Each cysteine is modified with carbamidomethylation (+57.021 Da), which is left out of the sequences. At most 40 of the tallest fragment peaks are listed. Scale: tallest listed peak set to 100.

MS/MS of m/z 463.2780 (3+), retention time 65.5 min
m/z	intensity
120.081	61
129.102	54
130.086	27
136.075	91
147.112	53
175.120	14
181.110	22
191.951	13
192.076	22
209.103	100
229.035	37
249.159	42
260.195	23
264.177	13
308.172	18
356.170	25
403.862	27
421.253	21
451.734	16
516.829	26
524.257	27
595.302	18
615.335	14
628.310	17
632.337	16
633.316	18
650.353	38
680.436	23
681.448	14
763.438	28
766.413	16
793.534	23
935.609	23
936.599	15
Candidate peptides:
  AHFPAALGHILIK (near certain, 99%)
Theoretical neutral mass: 1386.8136 Da
Precursor mass error: -1.0 ppm
Share of listed intensity explained: 56%
Bonds covered: 9 of 12
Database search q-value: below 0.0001
Protein match: Membrane-associated phosphatidylinositol transfer protein 3 (PITPNM3, Q9BZ71)
Location: 167-179
Protein's organism: Homo sapiens
Measured neutral mass: 1386.812 Da
Residues the ladder does not order: A1-H2, G8-H9
Matched peaks: 120.08 [immonium F] | 129.10 [y1-H2O] | 130.09 [y1-NH3] | 147.11 [y1] | 181.11 [a2] | 209.10 [b2] | 260.20 [y2] | 308.17 [int LGH] | 356.17 [b3] | 421.25 [int LGHI] | 451.73 [b9++] | 516.83 [y10++] | 524.26 [b5] | 595.30 [b6] | 680.44 [y6] | 793.53 [y7] | 935.61 [y9]

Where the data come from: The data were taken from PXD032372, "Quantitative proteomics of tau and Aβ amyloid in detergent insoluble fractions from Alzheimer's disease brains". The biological source of the sample is Homo sapiens. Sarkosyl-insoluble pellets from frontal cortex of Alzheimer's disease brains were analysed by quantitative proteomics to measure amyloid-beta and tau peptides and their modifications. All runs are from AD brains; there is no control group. Sample conditions: material: frontal cortex; clinical group: Alzheimer's disease. The digesting enzyme was trypsin. Acquisition details: instrument Orbitrap Eclipse, fragmentation HCD.